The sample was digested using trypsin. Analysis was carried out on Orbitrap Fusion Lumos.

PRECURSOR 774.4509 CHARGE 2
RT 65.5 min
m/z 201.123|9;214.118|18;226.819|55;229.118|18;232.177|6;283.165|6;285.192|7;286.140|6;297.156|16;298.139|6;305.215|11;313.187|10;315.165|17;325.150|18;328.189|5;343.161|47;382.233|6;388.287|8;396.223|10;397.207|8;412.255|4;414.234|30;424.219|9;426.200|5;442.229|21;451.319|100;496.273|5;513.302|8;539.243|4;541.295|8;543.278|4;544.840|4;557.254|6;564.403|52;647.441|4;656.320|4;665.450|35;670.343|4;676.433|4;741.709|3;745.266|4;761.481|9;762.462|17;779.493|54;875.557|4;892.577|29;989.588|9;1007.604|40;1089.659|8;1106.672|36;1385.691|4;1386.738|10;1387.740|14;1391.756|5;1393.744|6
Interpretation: VEGGVVDLNTLK(tmtpro)
Estimated probability: 99%
Error: -1.2 ppm
Matched intensity: 74%
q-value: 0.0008
Precursor neutral mass: 1546.887 Da
Assigned peaks: {"y1": 451.319, "y4": 779.493, "y2": 564.403, "b4": 343.161, "y6": 1007.604, "y7": 1106.672, "y3": 665.450, "a5": 414.234, "y5": 892.577, "b5": 442.229, "b2": 229.118, "internal GGV": 214.118, "b4-H2O": 325.150, "y4-NH3": 762.462, "a4": 315.165, "tag ion": 305.215, "internal GGVV": 313.187, "y4-H2O": 761.481, "a2": 201.123, "y6-H2O": 989.588, "b5-H2O": 424.219, "b6": 541.295, "a6": 513.302, "b3": 286.140, "internal VDL": 328.189, "b7": 656.320, "y5-NH3": 875.557, "y3-H2O": 647.441}